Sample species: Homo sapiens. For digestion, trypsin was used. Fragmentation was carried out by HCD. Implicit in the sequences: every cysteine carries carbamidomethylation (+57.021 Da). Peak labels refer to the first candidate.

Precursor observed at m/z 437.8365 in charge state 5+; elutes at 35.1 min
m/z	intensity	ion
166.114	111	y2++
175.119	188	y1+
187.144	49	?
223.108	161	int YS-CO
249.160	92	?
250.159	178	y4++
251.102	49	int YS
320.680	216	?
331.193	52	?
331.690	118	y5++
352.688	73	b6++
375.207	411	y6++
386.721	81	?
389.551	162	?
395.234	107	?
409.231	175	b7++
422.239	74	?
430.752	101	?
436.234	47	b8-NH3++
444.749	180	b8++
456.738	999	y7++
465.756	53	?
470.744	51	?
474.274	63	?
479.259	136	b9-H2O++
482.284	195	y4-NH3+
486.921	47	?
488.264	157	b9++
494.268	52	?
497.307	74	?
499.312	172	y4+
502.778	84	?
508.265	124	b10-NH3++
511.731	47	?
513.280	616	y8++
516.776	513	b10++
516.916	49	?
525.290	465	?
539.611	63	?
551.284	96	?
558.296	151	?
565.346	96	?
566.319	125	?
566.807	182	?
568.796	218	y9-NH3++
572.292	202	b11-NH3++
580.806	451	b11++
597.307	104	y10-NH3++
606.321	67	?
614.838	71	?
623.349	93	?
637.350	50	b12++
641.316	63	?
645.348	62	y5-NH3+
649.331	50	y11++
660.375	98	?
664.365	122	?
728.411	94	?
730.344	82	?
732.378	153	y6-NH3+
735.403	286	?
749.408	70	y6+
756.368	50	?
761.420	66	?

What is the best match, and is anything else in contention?
[+43.0058]-RHRGPGLASGQLYSYPARR (confident)

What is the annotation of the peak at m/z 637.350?
m/z: 637.350 | Ion: b12++ | Description: the first 12 residues (RHRGPGLASGQL), charge 2+

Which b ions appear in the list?
b6, b7, b8, b9, b10, b11 and b12.

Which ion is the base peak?
You are looking at y7++ at m/z 456.738, which corresponds to the last 7 residues (YSYPARR), charge 2+.